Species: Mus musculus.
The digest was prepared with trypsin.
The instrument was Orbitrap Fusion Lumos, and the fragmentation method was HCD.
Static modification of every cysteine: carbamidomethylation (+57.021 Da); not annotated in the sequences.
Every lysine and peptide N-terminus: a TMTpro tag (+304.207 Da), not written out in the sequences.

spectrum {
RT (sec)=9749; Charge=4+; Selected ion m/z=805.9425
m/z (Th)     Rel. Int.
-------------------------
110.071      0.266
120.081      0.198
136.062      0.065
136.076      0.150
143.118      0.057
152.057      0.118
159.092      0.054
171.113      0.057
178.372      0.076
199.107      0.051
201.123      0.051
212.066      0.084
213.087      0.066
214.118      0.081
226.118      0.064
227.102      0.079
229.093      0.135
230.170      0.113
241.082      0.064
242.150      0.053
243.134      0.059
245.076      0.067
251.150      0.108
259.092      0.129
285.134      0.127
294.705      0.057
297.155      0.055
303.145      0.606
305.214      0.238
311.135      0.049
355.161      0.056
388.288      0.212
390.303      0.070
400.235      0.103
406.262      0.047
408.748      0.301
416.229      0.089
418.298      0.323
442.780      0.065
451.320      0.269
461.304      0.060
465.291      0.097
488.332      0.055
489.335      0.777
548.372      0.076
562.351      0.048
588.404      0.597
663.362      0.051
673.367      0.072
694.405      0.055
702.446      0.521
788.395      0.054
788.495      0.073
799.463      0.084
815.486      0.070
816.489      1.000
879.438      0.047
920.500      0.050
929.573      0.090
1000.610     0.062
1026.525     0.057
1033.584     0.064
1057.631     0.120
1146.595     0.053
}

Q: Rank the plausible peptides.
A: LAVNNIAGIEEVNMIKDDGTVIHF [99%]

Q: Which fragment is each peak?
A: {"H immonium": 110.071, "F immonium": 120.081, "int AV-CO": 143.118, "int AV": 171.113, "int TV": 201.123, "int VN": 214.118, "int NN": 229.093, "int EE-H2O": 241.082, "int IAG": 242.150, "int IE": 243.134, "int IH": 251.150, "int EE": 259.092, "y2-H2O": 285.134, "y2": 303.145, "whole tag": 305.214, "a1": 390.303, "y3": 416.229, "b1": 418.298, "b2": 489.335, "b3": 588.404, "int KDD": 663.362, "y6": 673.367, "b4": 702.446, "y7": 788.395, "a5": 788.495, "b5-NH3": 799.463, "b5": 816.489, "b6": 929.573, "b7": 1000.610, "b8": 1057.631, "y18²⁺": 1146.595}

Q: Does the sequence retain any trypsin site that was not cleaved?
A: 1 left uncut: after K16.

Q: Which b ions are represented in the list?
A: b1, b2, b3, b4, b5, b6, b7 and b8.

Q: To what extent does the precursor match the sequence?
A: Expected m/z 805.9437; deviation -1.5 ppm.